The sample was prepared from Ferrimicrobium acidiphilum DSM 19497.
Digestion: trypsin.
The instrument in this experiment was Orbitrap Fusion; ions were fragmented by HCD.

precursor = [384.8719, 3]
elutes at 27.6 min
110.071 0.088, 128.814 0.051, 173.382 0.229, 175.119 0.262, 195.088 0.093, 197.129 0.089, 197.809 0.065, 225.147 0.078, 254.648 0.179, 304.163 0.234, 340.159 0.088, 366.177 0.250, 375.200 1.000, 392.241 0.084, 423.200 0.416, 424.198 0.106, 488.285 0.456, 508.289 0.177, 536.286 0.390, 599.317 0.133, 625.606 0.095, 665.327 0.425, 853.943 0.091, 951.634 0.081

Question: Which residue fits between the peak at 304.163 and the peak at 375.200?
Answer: The two peaks differ by 71.037; this matches alanine (A), residue mass 71.037.

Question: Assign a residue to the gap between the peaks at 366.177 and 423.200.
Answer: Gap of 57.023 observed, consistent with residue mass 57.021 for glycine (G).

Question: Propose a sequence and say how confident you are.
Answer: DLHGIELAQ(deam)R
Probability: 99%

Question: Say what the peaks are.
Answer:
mz,ion
175.119,y1 +R
304.163,y2 +Q(deam)
375.200,y3 +A
488.285,y4 +L
366.177,b3 +DLH
423.200,b4 +G
536.286,b5 +I
665.327,b6 +E
599.317,y5-18
508.289,a5
195.088,internal-HG
110.071,immonium H

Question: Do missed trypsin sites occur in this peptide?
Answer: The peptide contains none.

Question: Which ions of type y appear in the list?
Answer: y1, y2, y3 and y4.

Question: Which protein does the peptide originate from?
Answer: Phosphoribosylaminoimidazole-succinocarboxamide synthase (purC2, A0A0D8FVF3), residues 158 to 167.

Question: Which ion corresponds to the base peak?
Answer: Assignment for m/z 375.200: y3, i.e. the last 3 residues (AQR), charge 1+.